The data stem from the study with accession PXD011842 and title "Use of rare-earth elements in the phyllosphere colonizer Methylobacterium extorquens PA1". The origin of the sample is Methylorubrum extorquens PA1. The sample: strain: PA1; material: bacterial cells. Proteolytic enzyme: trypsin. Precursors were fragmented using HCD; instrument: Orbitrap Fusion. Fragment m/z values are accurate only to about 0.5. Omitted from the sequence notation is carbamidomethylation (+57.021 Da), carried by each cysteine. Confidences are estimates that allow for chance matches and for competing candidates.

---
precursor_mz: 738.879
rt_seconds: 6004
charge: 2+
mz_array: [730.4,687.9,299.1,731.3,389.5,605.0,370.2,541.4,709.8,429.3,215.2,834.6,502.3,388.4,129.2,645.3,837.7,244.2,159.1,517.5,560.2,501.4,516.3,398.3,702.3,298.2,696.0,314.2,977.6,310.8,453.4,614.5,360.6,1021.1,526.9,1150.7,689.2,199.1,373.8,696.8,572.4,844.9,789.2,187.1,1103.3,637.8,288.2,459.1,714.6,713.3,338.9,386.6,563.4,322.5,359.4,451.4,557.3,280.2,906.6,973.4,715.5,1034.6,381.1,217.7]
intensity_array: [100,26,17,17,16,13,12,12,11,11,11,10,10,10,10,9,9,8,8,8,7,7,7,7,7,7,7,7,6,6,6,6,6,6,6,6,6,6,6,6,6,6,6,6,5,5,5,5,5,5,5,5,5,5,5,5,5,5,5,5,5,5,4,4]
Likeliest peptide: [+43.0058]-TATAIAAAMSEGLAR (85%)
PTMs: carbamylation on the N-terminus; Intensity explained: 16%; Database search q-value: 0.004; From protein: Gamma-glutamyl phosphate reductase (proA, A9W6Q2); Residues: 169-183
Fragment annotation: 299.1 (b3-H2O) | 359.4 (y3) | 370.2 (b4-H2O) | 388.4 (b4) | 398.3 (y4-H2O) | 453.4 (y9++) | 501.4 (b5) | 572.4 (b6) | 614.5 (y6-H2O) | 714.6 (b8) | 834.6 (y8)